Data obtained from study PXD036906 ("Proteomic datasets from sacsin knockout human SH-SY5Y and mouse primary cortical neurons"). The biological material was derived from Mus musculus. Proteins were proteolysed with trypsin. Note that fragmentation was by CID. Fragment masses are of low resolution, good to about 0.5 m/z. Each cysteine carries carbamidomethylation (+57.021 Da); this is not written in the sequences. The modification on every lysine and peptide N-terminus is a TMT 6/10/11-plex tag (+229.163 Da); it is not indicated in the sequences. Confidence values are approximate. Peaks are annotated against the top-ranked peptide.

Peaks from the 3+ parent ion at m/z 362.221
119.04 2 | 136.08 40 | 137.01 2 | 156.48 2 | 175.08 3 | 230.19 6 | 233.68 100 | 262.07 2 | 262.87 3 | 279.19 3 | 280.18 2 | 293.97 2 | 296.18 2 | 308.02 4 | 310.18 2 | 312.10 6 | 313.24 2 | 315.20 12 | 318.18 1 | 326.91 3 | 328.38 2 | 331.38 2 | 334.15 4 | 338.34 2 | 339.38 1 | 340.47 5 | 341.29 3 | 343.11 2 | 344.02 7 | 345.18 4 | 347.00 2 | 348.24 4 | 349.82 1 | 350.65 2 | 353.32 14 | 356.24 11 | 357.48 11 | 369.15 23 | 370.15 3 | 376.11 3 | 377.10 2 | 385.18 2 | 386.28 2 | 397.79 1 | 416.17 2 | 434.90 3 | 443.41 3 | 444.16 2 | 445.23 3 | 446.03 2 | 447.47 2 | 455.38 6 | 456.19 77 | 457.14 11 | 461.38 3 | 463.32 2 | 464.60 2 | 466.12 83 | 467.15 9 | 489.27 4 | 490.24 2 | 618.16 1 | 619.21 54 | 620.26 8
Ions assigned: {"233.68": "y(4)^2", "466.12": "y(4)", "456.19": "b(2) or b(6)^2", "619.21": "b(3)", "136.08": "Imm-Y", "369.15": "y(3)", "315.20": "a(1) or y(5)^2", "356.24": "p-H2O^3", "467.15": "y(4) isotope", "620.26": "b(3) isotope", "312.10": "y(2)", "175.08": "y(1)", "370.15": "y(3) isotope", "343.11": "b(1)"}
Proposed sequence: IIYPGHR
Estimated confidence: high
Theoretical neutral mass: 1083.6392 Da | Explained intensity: 73% | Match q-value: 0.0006 | From protein: Small G protein signaling modulator 2 (Sgsm2, Q80U12) | Location: 420-426